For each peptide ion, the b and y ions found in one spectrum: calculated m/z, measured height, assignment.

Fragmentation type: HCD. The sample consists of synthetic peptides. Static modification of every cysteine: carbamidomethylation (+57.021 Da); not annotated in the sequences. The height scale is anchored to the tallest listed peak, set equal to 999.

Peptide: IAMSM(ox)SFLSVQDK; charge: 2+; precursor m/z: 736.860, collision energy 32
147.113 283 y1
185.128 999 b2
262.140 326 y2
390.198 462 y3
403.201 92 b4
489.267 300 y4
535.763 67 y9^2
576.299 846 y5
644.799 137 y11^2
689.383 524 y6
836.451 282 y7
923.483 772 y8
1070.519 255 y9
1157.551 544 y10
1288.591 259 y11
1359.628 170 y12

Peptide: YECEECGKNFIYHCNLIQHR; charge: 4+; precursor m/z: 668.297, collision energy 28
175.119 74 y1
277.164 6 y4^2
293.113 405 b2
312.178 41 y2
390.727 5 y6^2
414.205 5 y9^3
440.236 102 y3
453.144 51 b3
470.743 50 y7^2
500.922 6 y11^3
539.272 105 y8^2
553.320 80 y4
577.569 5 b13^3
581.635 7 y13^3
582.186 12 b4
585.713 8 b9^2
600.642 17 y14^3
620.804 98 y9^2
653.986 67 y15^3
666.405 38 y5
677.346 62 y10^2
697.000 51 y16^3
711.229 8 b5
740.014 136 y17^3
750.880 43 y11^2
780.448 72 y6
793.358 999 y18^3
807.902 99 y12^2
836.372 361 y19^3
871.949 15 y13^2
900.460 39 y14^2
940.478 78 y7
980.475 38 y15^2
1044.996 31 y16^2
1059.429 6 b16^2
1077.537 24 y8
1109.518 15 y17^2
1240.600 15 y9

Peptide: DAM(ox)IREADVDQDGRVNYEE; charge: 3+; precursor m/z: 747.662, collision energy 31
148.060 936 y1
187.071 111 b2
277.103 162 y2
334.107 204 b3
366.671 66 b6^2
402.189 41 b7^2
440.166 84 y3
447.191 19 b4
459.703 186 b8^2
509.237 44 b9^2
566.751 46 b10^2
603.292 75 b5
732.334 133 b6
794.855 271 b14^2
803.372 162 b7
809.379 39 y6
844.389 178 b15^2
866.400 314 y7
897.898 36 y15^2
901.410 999 b16^2
918.399 833 b8
954.440 63 y16^2
981.427 308 y8
982.942 542 b17^2
1017.467 256 b9
1047.463 566 b18^2
1109.486 121 y9
1132.494 268 b10
1224.513 124 y10
1260.552 22 b11
1375.579 71 b12

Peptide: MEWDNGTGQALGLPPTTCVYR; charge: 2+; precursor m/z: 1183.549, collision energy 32
175.119 41 y1
261.090 23 b2
338.182 26 y2
437.251 12 y3
447.170 11 b3
562.197 13 b4
597.281 28 y4
698.329 34 y5
733.261 12 b6
891.330 9 b8
896.429 53 y7
993.482 999 y8
1019.389 9 b9
1090.426 18 b10
1106.566 51 y9
1163.588 236 y10
1260.531 8 b12
1276.672 103 y11
1347.709 92 y12
1373.615 9 b13
1475.767 19 y13
1532.789 49 y14
1633.837 18 y15
1690.858 22 y16

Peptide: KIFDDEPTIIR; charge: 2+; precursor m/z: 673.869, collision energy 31
175.119 102 y1
242.186 91 b2
288.203 24 y2
389.255 31 b3
401.287 8 y3
502.335 6 y4
504.282 52 b4
599.388 283 y5
619.309 34 b5
728.430 269 y6
748.351 25 b6
843.457 264 y7
958.484 253 y8
1059.536 17 b9
1105.552 999 y9
1172.620 7 b10
1218.636 301 y10

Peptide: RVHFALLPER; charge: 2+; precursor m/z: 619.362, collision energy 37
175.119 999 y1
256.177 39 b2
306.174 107 b5^2
362.716 77 b6^2
401.214 128 y3
491.777 85 y8^2
514.298 62 y4
611.341 413 b5
627.382 81 y5
698.420 191 y6
724.425 177 b6
837.509 259 b7
845.488 307 y7
982.547 224 y8
1063.605 201 b9
1081.615 190 y9

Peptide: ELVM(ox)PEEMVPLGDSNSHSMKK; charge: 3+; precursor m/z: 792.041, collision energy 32
147.113 227 y1
243.134 340 b2
342.202 130 b3
650.819 526 y12^2
918.446 139 y8
943.443 261 y17^2
1090.495 256 y10
1203.579 229 y11
1300.631 999 y12
1399.700 111 y13

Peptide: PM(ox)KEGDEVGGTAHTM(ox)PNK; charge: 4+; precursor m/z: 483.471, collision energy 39
147.113 489 y1
245.095 422 b2
261.156 219 y2
337.644 417 b6^2
358.208 999 y3
372.179 324 y6^2
373.190 150 b3
402.166 206 b7^2
407.697 113 y7^2
451.700 107 b8^2
458.221 93 y8^2
486.732 118 y9^2
502.233 120 b4
505.244 204 y4
515.243 979 y10^2
559.245 475 b11^2
559.254 475 b5
564.777 188 y11^2
606.292 386 y5
674.281 186 b6
743.350 276 y6
803.324 285 b7
1029.478 148 y10

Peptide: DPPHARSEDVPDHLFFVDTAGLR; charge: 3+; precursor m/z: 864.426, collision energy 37
175.119 272 y1
213.087 120 b2
445.709 225 b8^2
517.309 574 y5
552.757 57 b10^2
601.283 401 b11^2
632.336 215 y6
658.797 62 b12^2
731.405 242 y7
878.473 485 y8
890.411 647 b8
1005.438 91 b9
1025.542 999 y9
1104.507 122 b10
1138.625 326 y10
1141.569 65 y20^2
1201.560 387 b11
1275.684 61 y11
1390.711 68 y12